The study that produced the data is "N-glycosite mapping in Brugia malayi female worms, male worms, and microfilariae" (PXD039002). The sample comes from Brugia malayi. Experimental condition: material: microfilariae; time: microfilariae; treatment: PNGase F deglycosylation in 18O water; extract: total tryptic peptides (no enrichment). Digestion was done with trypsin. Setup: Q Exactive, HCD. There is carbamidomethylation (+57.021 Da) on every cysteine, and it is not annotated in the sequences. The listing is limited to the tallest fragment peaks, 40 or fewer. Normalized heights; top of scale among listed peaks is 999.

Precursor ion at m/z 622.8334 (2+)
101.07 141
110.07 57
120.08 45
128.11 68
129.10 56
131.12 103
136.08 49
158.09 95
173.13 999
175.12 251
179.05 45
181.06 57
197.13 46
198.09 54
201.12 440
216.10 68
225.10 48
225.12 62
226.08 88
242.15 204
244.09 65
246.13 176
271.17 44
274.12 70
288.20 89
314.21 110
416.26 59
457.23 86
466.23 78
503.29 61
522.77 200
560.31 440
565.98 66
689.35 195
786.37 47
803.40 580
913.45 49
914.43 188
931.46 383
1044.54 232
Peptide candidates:
- SIIQNEGSQLR, very high, 99%
Modified residues: none | Chemical formula: C51H89N17O19 | Calculated mass: 1243.6521 Da | Matched intensity: 85% | Backbone bonds with an ion: 9 of 10 | Protein: Bm14055, isoform a (Bm14055, A0A1P6BMC5) | Cleavage: one end was not made by the enzyme
Identified fragments: a2 173.13, y7 803.40, b2 201.12, y5 560.31, y8 931.46, y1 175.12, y9 1044.54, IQ internal 242.15, y9²⁺ 522.77, y6 689.35, y8-NH3 914.43, immonium Q 101.07, b3 314.21, y1-NH3 158.09, y2 288.20, NE-H2O internal 226.08, y8-H2O²⁺ 457.23, y8²⁺ 466.23, SQ internal 216.10, NE internal 244.09, y4 503.29, y3 416.26, SQ-H2O internal 198.09, y8-H2O 913.45, y7-NH3 786.37, y2-NH3 271.17